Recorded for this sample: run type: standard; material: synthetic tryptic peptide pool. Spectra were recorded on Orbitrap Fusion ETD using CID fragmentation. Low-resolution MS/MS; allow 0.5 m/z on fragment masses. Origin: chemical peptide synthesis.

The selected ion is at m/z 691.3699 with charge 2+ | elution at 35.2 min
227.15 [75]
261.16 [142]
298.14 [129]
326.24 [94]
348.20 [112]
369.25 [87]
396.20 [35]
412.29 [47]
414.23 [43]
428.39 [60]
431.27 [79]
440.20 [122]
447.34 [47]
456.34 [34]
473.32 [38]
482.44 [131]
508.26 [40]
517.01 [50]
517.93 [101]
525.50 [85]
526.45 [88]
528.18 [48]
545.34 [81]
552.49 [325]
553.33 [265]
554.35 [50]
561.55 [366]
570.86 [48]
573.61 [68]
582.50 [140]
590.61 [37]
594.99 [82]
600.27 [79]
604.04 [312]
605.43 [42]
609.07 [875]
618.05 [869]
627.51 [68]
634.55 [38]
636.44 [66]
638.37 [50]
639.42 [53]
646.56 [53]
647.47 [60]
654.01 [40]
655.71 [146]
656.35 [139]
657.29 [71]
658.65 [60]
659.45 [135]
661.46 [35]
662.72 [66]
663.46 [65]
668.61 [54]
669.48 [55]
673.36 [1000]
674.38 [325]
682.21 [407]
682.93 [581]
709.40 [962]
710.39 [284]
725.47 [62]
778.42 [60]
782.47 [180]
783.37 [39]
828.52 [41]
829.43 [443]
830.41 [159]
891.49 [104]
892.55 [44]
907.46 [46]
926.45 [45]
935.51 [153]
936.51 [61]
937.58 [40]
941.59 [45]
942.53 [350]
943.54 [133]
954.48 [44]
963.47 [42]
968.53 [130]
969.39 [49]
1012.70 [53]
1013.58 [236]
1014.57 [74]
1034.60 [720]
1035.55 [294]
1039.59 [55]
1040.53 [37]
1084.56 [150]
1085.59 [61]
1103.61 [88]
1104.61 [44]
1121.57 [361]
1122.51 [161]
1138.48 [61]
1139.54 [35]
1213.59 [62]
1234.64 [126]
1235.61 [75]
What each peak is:
* 261.16 = y2
* 298.14 = b3
* 348.20 = y3
* 369.25 = b4
* 412.29 = a5
* 440.20 = b5
* 447.34 = y4
* 517.93 = b10++
* 561.55 = b11++
* 618.05 = b12++
* 673.36 = y6
* 674.38 = y6 M+1
* 682.21 = precursor-H2O++
* 709.40 = b7
* 710.39 = b7 M+1
* 829.43 = y7
* 830.41 = y7 M+1
* 935.51 = b9
* 936.51 = b9 M+1
* 942.53 = y8
* 943.54 = y8 M+1
* 1013.58 = y9
* 1014.57 = y9 M+1
* 1034.60 = b10
* 1035.55 = b10 M+1
* 1084.56 = y10
* 1085.59 = y10 M+1
* 1103.61 = b11-H2O
* 1121.57 = b11
* 1122.51 = b11 M+1
* 1213.59 = y11
* 1234.64 = b12
* 1235.61 = b12 M+1
What it could be:
1) APEAALRPEVSLE | confident
Modified residues: none
Molecular formula: C60H100N16O21
Calculated monoisotopic mass: 1380.7249 Da
Precursor mass error: +0.3 ppm
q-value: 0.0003
Observed mass: 1380.725 Da
Cleavage: one end was not made by the enzyme
Stretches of unproven order: A1-P2, P8-E9